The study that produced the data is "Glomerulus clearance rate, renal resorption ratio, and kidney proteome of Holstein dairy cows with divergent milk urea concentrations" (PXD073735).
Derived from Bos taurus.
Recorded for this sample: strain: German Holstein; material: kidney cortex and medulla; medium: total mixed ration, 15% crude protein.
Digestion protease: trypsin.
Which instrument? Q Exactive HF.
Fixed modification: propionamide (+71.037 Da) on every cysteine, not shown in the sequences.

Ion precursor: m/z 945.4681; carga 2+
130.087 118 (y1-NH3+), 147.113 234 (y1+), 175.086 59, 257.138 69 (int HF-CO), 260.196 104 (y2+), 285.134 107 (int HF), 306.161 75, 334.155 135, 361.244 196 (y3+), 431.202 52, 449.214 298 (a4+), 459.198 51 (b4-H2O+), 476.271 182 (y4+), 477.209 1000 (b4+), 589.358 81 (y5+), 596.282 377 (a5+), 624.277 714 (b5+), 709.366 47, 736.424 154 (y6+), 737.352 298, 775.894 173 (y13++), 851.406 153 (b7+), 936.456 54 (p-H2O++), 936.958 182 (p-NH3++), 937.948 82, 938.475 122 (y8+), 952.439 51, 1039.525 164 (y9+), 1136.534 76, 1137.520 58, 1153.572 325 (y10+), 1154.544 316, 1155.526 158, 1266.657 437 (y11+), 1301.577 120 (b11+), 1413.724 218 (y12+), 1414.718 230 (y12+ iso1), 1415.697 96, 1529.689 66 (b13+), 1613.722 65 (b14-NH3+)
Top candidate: LN[Ammonia-loss]EHFLNTSDFLDTIK
Confidence: 0.70
Other possibilities: something unlisted (confidence 0.30)
Observed mass: 1888.922 Da